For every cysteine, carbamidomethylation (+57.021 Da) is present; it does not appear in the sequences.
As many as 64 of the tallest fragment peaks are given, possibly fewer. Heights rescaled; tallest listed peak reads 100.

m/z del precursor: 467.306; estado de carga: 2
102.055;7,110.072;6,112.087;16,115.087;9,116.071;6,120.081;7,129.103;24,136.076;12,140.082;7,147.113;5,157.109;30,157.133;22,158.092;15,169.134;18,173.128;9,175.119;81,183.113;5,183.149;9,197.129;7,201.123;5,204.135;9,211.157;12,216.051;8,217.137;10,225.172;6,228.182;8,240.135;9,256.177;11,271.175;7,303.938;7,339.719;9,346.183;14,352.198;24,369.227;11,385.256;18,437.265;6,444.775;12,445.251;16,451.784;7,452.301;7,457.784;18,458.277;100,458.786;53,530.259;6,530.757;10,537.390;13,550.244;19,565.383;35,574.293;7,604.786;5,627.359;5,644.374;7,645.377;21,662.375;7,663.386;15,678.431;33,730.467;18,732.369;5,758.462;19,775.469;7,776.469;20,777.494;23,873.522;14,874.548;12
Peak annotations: y1 175.119, y3 369.227, y6 678.431, y6++ 339.719, y7 777.494, b2 256.177, b4 452.301, b5 565.383, y1-H2O 157.109, y1-NH3 158.092, y3-NH3 352.198, a2 228.182, a5 537.390, prec-NH3++ 458.786, R-NH3 immonium 112.087
Call: RVPVIPPR (confidence 99%)
Molecular formula: C43H76N14O9
Monoisotopic mass: 932.5920 Da
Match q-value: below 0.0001
Protein: Prolargin (Prelp, Q9JK53)
Location: 92-99
Neutral mass: 932.597 Da
Order not fixed by the main ion series: P3-V4

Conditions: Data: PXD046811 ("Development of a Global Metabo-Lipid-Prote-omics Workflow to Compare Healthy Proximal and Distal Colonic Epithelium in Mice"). Taxon: Mus musculus. Recorded for this sample: genotype: wild type; health: healthy. Proteolysis: trypsin. Setup: Q Exactive HF-X, HCD.